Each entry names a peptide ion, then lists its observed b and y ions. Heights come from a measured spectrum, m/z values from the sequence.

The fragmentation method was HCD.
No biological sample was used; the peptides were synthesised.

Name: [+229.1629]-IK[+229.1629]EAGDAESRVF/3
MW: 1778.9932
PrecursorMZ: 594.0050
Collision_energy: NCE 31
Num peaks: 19
166.0863 9 y1
265.1547 4 y2
343.2543 8 b1
350.7597 7 b2++
415.2810 32 b3++
421.2558 1 y3
450.7996 16 b4++
479.3103 5 b5++
508.2878 51 y4
536.8238 94 b6++
572.3423 28 b7++
636.8636 100 b8++
680.3796 13 b9++
708.3675 43 y6
719.3804 21 y11++
823.3945 3 y7
880.4159 9 y8
951.4531 12 y9
1080.4956 5 y10

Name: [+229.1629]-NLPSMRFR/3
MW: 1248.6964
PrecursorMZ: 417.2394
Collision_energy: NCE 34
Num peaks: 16
175.1190 42 y1
239.6479 2 y3++
305.1681 10 y4++
322.1874 18 y2
344.2131 96 b1
348.6841 2 y5++
397.2105 30 y6++
453.7525 18 y7++
457.2972 100 b2
464.7654 21 b6++
478.2885 3 y3
538.2996 10 b7++
609.3290 2 y4
641.3820 14 b4
696.3610 3 y5
793.4138 13 y6

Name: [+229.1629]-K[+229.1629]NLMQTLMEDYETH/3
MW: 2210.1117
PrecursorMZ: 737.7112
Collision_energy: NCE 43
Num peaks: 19
156.0768 100 y1
257.1244 18 y2
294.2177 4 b1++
351.2392 12 b2++
386.1670 1 y3
407.7812 21 b3++
473.3014 25 b4++
537.3307 39 b5++
549.2303 1 y4
587.8546 43 b6++
644.3966 19 b7++
701.4710 6 b2
709.9168 4 b8++
774.4381 3 b9++
814.5551 4 b3
831.9516 8 b10++
945.5956 5 b4
1073.6542 4 b5
1174.7018 3 b6

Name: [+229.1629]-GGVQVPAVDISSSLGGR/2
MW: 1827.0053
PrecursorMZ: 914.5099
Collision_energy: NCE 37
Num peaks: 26
175.1190 11 y1
232.1404 2 y2
287.1917 8 b1
289.1619 5 y3
344.2131 17 b2
402.2459 4 y4
443.2816 34 b3
489.2780 4 y5
571.3401 100 b4
576.3100 5 y6
663.3420 6 y7
670.4086 66 b5
767.4613 1 b6
776.4261 57 y8
838.4984 7 b7
891.4531 7 y9
937.5668 5 b8
990.5214 3 y10
1052.5938 15 b9
1061.5586 3 y11
1158.6113 58 y12
1165.6779 2 b10
1257.6797 9 y13
1385.7383 5 y14
1484.8068 1 y15
1541.8282 2 y16

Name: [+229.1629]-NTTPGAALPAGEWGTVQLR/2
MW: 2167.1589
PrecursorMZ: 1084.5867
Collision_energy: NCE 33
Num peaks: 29
175.1190 15 y1
288.2030 3 y2
344.2131 28 b1
416.2616 6 y3
445.2608 40 b2
515.3300 3 y4
546.3085 100 b3
607.3198 3 y11++
616.3777 2 y5
673.3992 6 y6
700.3827 7 b5
771.4199 22 b6
811.9361 5 y16++
842.4570 40 b7
859.4785 21 y7
955.5410 52 b8
988.5211 1 y8
1045.5425 6 y9
1052.5938 15 b9
1116.5796 3 y10
1123.6309 4 b10
1213.6324 51 y11
1309.6949 6 b12
1326.7164 10 y12
1397.7535 7 y13
1468.7906 2 y14
1525.8121 3 y15
1622.8649 28 y16
1723.9126 2 y17

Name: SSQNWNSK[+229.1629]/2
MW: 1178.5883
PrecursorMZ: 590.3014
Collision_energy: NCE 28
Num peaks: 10
303.1299 7 b3
376.2757 31 y1
417.1729 22 b4
439.2401 6 y5++
463.3078 57 y2
503.2694 12 y6++
577.3507 100 y3
603.2521 17 b5
763.4300 36 y4
877.4730 31 y5

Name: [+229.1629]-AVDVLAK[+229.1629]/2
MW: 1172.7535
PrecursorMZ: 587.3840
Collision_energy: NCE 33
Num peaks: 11
301.2073 47 b1
376.2757 68 y1
400.2757 31 b2
447.3128 35 y2
515.3027 100 b3
560.3969 30 y3
614.3711 26 b4
659.4653 63 y4
727.4551 28 b5
798.4922 15 b6
873.5607 17 y6

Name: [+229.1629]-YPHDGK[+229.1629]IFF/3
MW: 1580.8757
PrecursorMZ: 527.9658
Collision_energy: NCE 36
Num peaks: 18
166.0863 6 y1
313.1547 7 y2
314.1762 37 b3++
371.6897 48 b4++
393.2336 100 b1
400.2004 43 b5++
490.2863 46 b2
546.8056 4 y7++
578.8294 30 b6++
595.3320 6 y8++
627.3452 10 b3
635.3714 6 b7++
742.3721 7 b4
783.4966 5 y4
799.3936 1 b5
840.5181 21 y5
955.5450 26 y6
1092.6040 2 y7

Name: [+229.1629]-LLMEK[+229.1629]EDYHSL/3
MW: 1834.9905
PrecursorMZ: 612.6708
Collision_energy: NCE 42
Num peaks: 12
110.0706 81 immonium H
132.1019 3 y1
219.1339 4 y2
343.2543 13 b1
356.1928 3 y3
456.3383 14 b2
537.3433 7 b5++
587.3788 6 b3
601.8646 7 b6++
659.3781 100 b7++
716.4214 4 b4
740.9097 8 b8++